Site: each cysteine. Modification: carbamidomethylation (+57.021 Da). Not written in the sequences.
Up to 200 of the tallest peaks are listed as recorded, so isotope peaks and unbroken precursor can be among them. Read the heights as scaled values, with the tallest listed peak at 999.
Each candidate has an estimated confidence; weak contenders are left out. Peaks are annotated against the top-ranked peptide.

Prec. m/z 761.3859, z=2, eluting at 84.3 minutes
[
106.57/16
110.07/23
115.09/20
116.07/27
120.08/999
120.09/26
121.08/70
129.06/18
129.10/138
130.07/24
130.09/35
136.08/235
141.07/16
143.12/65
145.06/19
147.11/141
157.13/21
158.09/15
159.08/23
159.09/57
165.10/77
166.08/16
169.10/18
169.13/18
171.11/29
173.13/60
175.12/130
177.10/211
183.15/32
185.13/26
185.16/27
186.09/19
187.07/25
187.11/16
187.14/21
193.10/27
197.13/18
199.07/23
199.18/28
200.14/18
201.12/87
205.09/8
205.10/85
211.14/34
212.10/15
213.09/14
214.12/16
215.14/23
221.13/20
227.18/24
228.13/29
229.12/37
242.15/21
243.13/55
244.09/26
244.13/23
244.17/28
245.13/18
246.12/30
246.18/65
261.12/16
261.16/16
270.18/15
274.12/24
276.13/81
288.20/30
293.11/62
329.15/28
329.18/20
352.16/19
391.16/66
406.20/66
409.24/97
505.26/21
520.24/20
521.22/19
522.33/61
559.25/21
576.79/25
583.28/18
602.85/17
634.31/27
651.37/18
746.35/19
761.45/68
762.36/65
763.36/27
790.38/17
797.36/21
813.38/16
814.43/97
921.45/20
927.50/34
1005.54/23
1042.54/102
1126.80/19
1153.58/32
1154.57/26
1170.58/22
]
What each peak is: 120.08 (immonium F), 136.08 (immonium Y), 177.10 (a_2), 147.11 (y_1), 129.10 (y_1-H2O), 1042.54 (y_8), 409.24 (y_3), 814.43 (y_6), 201.12 (int. DL-CO), 205.10 (b_2), 276.13 (int. FQ), 121.08 (immonium F isotope), 391.16 (int. FQD), 406.20 (int. LYE), 246.18 (y_2), 293.11 (int. YE), 522.33 (y_4), 243.13 (int. EL), 229.12 (int. DL), 130.09 (y_1-NH3), 927.50 (y_7), 1153.58 (y_9-NH3), 244.09 (int. QD), 1154.57 (y_9-NH3 isotope), 576.79 (y_9-H2O(2+)), 215.14 (int. EL-CO), 505.26 (int. ELYV), 520.24 (int. QDLY), 521.22 (int. DLYE), 352.16 (b_3), 651.37 (y_5)
Proposed sequence: GFFQDLYELYVK (prob. 99%)
Chemical formula: C75H104N14O20
Calculated mass: 1520.7551 Da
Precursor error: +1.4 ppm
Protein's organism: Phaeodactylum tricornutum
Residues the ladder does not order: G1-F2

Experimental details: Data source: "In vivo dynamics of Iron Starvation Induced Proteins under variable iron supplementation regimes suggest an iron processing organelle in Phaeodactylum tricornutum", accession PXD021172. Sample from Phaeodactylum tricornutum. Experimental condition: material: cells. Protein digestion was performed with trypsin. The mass spectrometer was Q Exactive Plus.